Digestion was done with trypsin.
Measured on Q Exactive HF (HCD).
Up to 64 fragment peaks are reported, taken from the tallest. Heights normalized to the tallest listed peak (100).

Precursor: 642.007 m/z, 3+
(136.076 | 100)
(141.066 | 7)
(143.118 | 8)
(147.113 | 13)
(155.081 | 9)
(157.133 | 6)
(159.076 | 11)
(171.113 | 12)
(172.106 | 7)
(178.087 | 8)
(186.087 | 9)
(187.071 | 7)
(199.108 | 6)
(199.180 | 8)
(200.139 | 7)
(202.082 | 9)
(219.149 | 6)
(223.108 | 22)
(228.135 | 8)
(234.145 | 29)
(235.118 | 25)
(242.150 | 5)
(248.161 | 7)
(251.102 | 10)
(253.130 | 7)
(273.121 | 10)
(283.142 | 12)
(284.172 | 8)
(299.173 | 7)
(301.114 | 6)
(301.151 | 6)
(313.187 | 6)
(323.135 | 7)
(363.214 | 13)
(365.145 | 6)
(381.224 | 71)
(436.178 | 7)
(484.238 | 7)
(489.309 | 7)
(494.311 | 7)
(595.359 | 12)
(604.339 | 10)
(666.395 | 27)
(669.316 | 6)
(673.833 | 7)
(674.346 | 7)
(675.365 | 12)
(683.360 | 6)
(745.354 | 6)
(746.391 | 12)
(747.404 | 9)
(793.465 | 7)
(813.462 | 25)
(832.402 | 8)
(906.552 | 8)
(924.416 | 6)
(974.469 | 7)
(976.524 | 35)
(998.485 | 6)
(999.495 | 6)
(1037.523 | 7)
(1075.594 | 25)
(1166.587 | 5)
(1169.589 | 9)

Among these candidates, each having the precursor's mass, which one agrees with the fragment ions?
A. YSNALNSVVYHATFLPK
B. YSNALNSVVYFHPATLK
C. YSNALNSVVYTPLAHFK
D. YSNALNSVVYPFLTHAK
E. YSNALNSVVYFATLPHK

E
Count the b and y ions that match: 7 for A, 8 for B, 7 for C, 7 for D and 12 for E.

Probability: 90%
Peak annotations: 136.076 imm(Y) | 147.113 y1 | 186.087 int(NA) | 200.139 int(LN-CO) | 202.082 int(SN) | 223.108 a2 | 228.135 int(LN) | 235.118 int(PH) | 251.102 b2 | 273.121 int(SNA) | 283.142 int(NSV-H2O) | 284.172 y2 | 299.173 int(NAL) | 301.151 int(NSV) | 363.214 y3-H2O | 365.145 b3 | 381.224 y3 | 436.178 b4 | 494.311 y4 | 595.359 y5 | 666.395 y6 | 813.462 y7 | 976.524 y8 | 1075.594 y9